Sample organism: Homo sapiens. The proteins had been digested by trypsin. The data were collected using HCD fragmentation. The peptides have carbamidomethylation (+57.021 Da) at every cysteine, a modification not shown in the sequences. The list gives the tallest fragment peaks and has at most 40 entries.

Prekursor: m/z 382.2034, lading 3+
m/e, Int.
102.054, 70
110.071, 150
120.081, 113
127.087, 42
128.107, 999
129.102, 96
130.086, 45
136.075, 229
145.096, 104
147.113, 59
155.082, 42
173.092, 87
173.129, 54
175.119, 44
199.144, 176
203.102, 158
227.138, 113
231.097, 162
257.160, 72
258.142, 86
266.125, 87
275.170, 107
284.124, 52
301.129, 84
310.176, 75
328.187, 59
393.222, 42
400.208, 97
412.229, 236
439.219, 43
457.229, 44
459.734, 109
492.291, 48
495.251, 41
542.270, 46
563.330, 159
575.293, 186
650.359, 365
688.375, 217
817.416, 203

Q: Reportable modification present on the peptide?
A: Yes. Reportable: acetylation on the N-terminus.

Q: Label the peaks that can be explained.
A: 147.113 = y1; 275.170 = y2; 412.229 = y3; 575.293 = y4; 688.375 = y5; 817.416 = y6; 459.734 = y7^2; 495.251 = y8^2; 227.138 = b2; 328.187 = b3; 457.229 = b4; 129.102 = y1-H2O; 130.086 = y1-NH3; 257.160 = y2-H2O; 258.142 = y2-NH3; 400.208 = y6-H2O^2; 310.176 = b3-H2O; 439.219 = b4-H2O; 128.107 = a1; 199.144 = a2; 145.096 = internal AT-CO; 155.082 = internal AT-H2O; 173.092 = internal AT; 203.102 = internal TE-CO; 231.097 = internal TE; 266.125 = internal HQ; 301.129 = internal YH; 542.270 = internal LYHQ; 102.054 = imm(E); 110.071 = imm(H); 136.075 = imm(Y)

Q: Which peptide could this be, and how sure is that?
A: (ac)-LATELYHQK, probability 99%

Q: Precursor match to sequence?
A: The expected m/z is 382.2048, making the error -3.5 ppm.

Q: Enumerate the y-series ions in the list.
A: y1, y2, y3, y4, y5, y6, y7 and y8.